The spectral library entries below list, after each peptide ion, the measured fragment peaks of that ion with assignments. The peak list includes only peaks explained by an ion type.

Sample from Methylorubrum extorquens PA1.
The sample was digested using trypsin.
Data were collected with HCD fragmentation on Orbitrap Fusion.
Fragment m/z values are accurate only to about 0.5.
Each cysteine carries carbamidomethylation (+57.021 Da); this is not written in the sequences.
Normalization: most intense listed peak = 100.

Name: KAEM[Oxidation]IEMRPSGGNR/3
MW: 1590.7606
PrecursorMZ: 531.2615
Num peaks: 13
175.14 8 y1
200.12 7 b2
311.22 4 b3-H2O
437.83 74 y8++
502.30 18 y9++
525.73 100 parent-H2O+++
559.03 19 y10++
587.35 20 y6
588.35 6 y6 isotope
632.42 25 y11++
697.00 47 y12++
718.48 12 b6
732.55 89 y13++
Estimated confidence: 0.99

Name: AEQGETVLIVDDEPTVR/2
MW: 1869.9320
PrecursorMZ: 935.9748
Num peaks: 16
175.06 28 y1
201.12 59 b2
329.28 26 b3
455.32 19 y4-NH3
472.15 47 y4
601.46 19 y5
697.41 50 b7-H2O
716.54 30 y6
828.68 27 b8
831.53 31 y7
836.37 29 y15++
930.61 100 y8
1043.61 42 y9
1156.82 92 y10
1255.81 24 y11
1356.90 20 y12
Estimated confidence: 0.99

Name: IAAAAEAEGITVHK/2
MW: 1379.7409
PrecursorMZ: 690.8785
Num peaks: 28
129.18 25 y1-H2O
147.18 28 y1
157.08 39 a2
185.05 83 b2
256.14 89 b3
284.12 34 y2
299.13 26 a4
327.13 39 b4
370.19 19 a5
383.20 21 y3
484.34 30 y4
527.26 31 b6
527.90 14 y10++
563.36 59 y11++
598.25 15 b7
599.06 100 y12++
634.44 32 y13++
654.53 59 y6
655.51 20 y6 isotope
681.99 32 parent-H2O++
783.54 61 y7
854.52 80 y8
983.55 58 y9
984.55 23 y9 isotope
1054.62 74 y10
1055.61 26 y10 isotope
1125.62 32 y11
1196.67 18 y12
Estimated confidence: 0.99

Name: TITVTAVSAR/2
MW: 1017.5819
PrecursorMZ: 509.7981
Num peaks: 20
157.23 5 y1-H2O
175.14 12 y1
187.15 100 a2
215.10 26 b2
228.12 4 y2-H2O
229.15 13 y2-NH3
298.14 8 b3-H2O
316.18 10 b3
333.28 5 y3
397.38 9 b4-H2O
432.25 9 y4
503.33 20 y5
504.47 6 y5 isotope
604.48 55 y6
605.43 7 y6 isotope
703.52 12 y7
704.49 4 y7 isotope
804.51 82 y8
805.46 8 y8 isotope
844.62 4 b9
Estimated confidence: 0.99